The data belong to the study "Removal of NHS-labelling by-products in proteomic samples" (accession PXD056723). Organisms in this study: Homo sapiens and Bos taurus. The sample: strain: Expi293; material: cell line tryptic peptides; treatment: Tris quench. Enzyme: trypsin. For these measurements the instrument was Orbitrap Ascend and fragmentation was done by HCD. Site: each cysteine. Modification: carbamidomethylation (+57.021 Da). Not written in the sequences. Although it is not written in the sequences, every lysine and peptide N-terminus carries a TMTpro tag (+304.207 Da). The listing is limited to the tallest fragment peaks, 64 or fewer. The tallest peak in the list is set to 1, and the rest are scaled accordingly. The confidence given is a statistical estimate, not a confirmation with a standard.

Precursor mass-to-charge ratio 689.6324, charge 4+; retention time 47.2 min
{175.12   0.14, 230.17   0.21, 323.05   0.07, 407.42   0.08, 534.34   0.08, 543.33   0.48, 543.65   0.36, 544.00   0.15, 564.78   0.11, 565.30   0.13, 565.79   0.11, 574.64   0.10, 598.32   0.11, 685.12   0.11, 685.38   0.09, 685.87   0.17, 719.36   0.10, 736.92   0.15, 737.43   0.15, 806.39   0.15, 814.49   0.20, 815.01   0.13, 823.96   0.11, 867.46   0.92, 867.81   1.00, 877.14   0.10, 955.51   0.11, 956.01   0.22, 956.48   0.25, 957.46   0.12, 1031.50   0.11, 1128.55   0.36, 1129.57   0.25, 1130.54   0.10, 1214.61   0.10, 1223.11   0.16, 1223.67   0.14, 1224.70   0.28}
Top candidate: KEEKAEPPQAMNALMR
Reliability: 90%
PTMs: only the fixed ones; Formula: C101[13C]21H206N26[15N]6O34S2; Calculated mass: 2754.5342 Da; Matched intensity: 23%; Cleavages seen: 4 of 15; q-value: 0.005; Precursor neutral mass: 2754.500 Da
Labelled peaks:
{175.12   0.14 [y1], 230.17   0.21 [unknown], 323.05   0.07 [unknown], 407.42   0.08 [unknown], 534.34   0.08 [unknown], 543.33   0.48 [b6^3], 543.65   0.36 [unknown], 544.00   0.15 [unknown], 564.78   0.11 [y10^2], 565.30   0.13 [unknown], 565.79   0.11 [unknown], 574.64   0.10 [unknown], 598.32   0.11 [unknown], 685.12   0.11 [prec-H2O^4], 685.38   0.09 [prec-NH3^4], 685.87   0.17 [unknown], 719.36   0.10 [unknown], 736.92   0.15 [unknown], 737.43   0.15 [unknown], 806.39   0.15 [y7], 814.49   0.20 [b6^2], 815.01   0.13 [unknown], 823.96   0.11 [unknown], 867.46   0.92 [unknown], 867.81   1.00 [unknown], 877.14   0.10 [unknown], 955.51   0.11 [unknown], 956.01   0.22 [unknown], 956.48   0.25 [unknown], 957.46   0.12 [unknown], 1031.50   0.11 [y9], 1128.55   0.36 [y10], 1129.57   0.25 [unknown], 1130.54   0.10 [unknown], 1214.61   0.10 [unknown], 1223.11   0.16 [unknown], 1223.67   0.14 [unknown], 1224.70   0.28 [unknown]}